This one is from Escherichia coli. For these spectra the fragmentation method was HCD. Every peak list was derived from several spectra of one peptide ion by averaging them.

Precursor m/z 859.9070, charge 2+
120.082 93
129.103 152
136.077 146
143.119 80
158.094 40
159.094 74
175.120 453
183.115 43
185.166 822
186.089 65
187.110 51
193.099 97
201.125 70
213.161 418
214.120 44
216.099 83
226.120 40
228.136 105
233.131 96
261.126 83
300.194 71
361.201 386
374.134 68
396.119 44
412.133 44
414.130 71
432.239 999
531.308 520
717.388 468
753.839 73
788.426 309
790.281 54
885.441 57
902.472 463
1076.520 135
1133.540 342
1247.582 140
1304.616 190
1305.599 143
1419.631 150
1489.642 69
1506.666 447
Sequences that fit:
- IVSDGNGM(carb)NAWVAWR [99%]
Chemical formula: C75H111N23O22S | Calculated monoisotopic mass: 1717.7995 Da | Intensity explained: 84% | Bonds covered: 13 of 14 | Order taken from the database: I1-V2
Fragment matches:
175.120	y1 +R
361.201	y2 +W
432.239	y3 +A
531.308	y4 +V
717.388	y5 +W
788.426	y6 +A
902.472	y7 +N
1076.520	y8 +M(carb)
1133.540	y9 +G
1247.582	y10 +N
1304.616	y11 +G
1419.631	y12 +D
1506.666	y13 +S
753.839	y13 2+
213.161	b2 +IV
300.194	b3 +S
158.094	y1-NH3
885.441	y7-NH3
1489.642	y13-NH3
185.166	a2
186.089	internal-NA
187.110	internal-VS
374.134	internal-SDGN
159.094	imm. W
1305.599	y11 isotope